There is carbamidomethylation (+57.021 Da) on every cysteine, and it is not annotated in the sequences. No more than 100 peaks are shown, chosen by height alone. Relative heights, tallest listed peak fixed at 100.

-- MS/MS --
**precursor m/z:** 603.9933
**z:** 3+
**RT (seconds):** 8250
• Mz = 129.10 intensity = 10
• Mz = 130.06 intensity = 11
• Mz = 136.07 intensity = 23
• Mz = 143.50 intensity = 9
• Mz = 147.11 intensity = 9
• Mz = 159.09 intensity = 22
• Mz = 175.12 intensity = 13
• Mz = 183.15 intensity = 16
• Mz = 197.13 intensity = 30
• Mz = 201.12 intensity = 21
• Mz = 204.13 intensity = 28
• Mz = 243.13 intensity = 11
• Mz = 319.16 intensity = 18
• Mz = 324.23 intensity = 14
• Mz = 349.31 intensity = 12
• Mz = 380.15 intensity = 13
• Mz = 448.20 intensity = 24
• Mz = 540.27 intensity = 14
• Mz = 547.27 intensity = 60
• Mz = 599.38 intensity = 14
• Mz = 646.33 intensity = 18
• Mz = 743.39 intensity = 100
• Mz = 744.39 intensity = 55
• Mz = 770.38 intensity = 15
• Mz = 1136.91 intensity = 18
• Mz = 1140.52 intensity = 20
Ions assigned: 147.11 [y1 +K], 204.13 [y2 +G], 319.16 [y3 +D], 448.20 [y4 +E], 547.27 [y5 +V], 646.33 [y6 +V], 743.39 [y7 +P], 201.12 [b2 +LS], 129.10 [y1-H2O], 197.13 [internal PV], 243.13 [internal LE], 324.23 [internal PLL], 159.09 [W immonium], 744.39 [y7 iso1]
Candidate: LSVWEPLLEPVVEDGK (near certain)
Elemental formula: C84H132N18O26; Monoisotopic mass: 1808.9560 Da; Mass error: +1.1 ppm; Explained intensity: 70%; Cleavages seen: 8 of 15; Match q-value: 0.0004; Protein match: VPS13A_C (MEDL_35130, A0A8S3SSJ1); Location: 1162-1177; Taxon: Mytilus edulis; Neutral mass: 1808.958 Da; Order not shown by the fragments: L1-S2, V3-E9

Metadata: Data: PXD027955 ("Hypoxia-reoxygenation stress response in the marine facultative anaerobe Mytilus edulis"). The sample was sourced from Mytilus edulis. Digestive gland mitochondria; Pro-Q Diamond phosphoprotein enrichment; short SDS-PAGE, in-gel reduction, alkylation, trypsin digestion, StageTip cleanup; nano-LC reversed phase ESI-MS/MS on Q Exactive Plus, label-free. The sample: material: digestive gland mitochondria; extract: phosphoprotein enrichment; treatment: normoxic control. Digest: trypsin.